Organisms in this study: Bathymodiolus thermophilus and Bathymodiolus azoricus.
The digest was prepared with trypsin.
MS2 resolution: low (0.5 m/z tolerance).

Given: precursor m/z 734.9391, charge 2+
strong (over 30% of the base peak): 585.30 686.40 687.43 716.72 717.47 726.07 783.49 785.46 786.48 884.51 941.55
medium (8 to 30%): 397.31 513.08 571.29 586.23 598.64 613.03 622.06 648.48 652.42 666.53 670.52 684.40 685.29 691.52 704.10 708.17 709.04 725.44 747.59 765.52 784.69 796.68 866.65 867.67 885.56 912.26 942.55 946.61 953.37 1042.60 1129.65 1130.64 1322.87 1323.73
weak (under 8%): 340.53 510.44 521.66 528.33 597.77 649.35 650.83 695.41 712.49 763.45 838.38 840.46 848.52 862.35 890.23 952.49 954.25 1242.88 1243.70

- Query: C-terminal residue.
  K, lysine.

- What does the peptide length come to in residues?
  Peptide length = 14 residues.

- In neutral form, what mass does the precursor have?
  Computed: 1467.864 Da. Method: (m/z − 1.00728) × 2.

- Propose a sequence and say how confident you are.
  LIISTGVVTPNNIK
Confidence: near certain

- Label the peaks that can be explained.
  510.44 (b5-H2O), 521.66 (y10++), 528.33 (b5), 585.30 (y5), 586.23 (y5 isotope), 613.03 (y12-H2O++), 622.06 (y12++), 684.40 (b7), 685.29 (b7 isotope), 686.40 (y6), 687.43 (y6 isotope), 726.07 (precursor-H2O++), 765.52 (b8-H2O), 783.49 (b8), 784.69 (b8 isotope), 785.46 (y7), 786.48 (y7 isotope), 884.51 (y8), 885.56 (y8 isotope), 941.55 (y9), 942.55 (y9 isotope), 1042.60 (y10), 1129.65 (y11), 1130.64 (y11 isotope), 1322.87 (b13), 1323.73 (b13 isotope)

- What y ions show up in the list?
  y5, y6, y7, y8, y9, y10, y11 and y12.

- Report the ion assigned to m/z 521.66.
  m/z 521.66 = y10++; the last 10 residues (TGVVTPNNIK), charge 2+.

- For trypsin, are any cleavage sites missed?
  There are none.